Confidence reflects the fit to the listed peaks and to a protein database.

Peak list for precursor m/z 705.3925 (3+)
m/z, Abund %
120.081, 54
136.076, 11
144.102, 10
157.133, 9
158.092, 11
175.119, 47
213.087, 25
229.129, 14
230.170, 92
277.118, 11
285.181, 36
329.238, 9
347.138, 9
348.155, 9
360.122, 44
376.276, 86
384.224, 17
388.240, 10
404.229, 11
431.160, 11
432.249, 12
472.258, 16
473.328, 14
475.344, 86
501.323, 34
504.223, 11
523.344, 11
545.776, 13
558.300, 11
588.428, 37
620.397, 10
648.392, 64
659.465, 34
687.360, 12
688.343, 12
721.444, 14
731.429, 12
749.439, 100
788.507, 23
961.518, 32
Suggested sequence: [TMT6plex]-TGLFTPDM[Oxidation]AFEAIVK[TMT6plex] (confident, 99%)
Mods: a TMT 6/10/11-plex tag on the N-terminus, oxidation on M8 and a TMT 6/10/11-plex tag on K15
Mass error: +1.0 ppm
Observed mass: 2113.156 Da
Order not fixed by the main ion series: T1-G2, P6-D7, M8-F10
Annotated peaks:
120.08: immonium F
213.09: int. PD
230.17: tag ion
277.12: int. FE
348.16: int. AFE
360.12: int. PDM[Oxidation]
376.28: y1
388.24: b2
431.16: int. PDM[Oxidation]A
473.33: a3
475.34: y2
501.32: b3
588.43: y3
620.40: a4
648.39: b4
659.47: y4
721.44: a5
731.43: b5-H2O
749.44: b5
788.51: y5
961.52: b7

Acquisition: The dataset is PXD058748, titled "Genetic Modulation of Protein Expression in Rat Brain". Organism(s): Rattus norvegicus. Proteins were proteolysed with trypsin. Instrument = Orbitrap Fusion; fragmentation = HCD.